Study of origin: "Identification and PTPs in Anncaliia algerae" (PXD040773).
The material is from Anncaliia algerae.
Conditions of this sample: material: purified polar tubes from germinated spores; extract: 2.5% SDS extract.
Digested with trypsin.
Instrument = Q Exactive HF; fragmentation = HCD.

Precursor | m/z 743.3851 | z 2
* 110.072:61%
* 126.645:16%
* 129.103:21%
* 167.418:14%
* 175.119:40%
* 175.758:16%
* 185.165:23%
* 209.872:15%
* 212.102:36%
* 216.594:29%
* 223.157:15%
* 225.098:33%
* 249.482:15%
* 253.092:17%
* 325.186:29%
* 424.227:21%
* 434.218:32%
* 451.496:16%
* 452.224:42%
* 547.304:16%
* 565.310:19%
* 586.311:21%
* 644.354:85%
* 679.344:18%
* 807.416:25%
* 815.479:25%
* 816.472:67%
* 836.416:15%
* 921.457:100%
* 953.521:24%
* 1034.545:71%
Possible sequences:
1. INSHLNYPIVC[Carbamidomethyl]R, probability 0.99
PTMs: carbamidomethylation on C11
Mass error: -0.1 ppm
Bond coverage: 8 of 11
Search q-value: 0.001
Protein: Glycerol-3-phosphate dehydrogenase [NAD(+)] (H312_01191, A0A059F2H4)
Position in protein: 298-309
Organism: Anncaliia algerae
Precursor neutral mass: 1484.756 Da
Ions assigned: [(110.072, "immonium H"), (175.119, "y1"), (225.098, "internal SH"), (424.227, "a4"), (434.218, "y3"), (452.224, "b4"), (547.304, "y4"), (565.310, "b5"), (586.311, "y9 2+"), (644.354, "y5"), (679.344, "b6"), (807.416, "y6"), (921.457, "y7"), (1034.545, "y8")]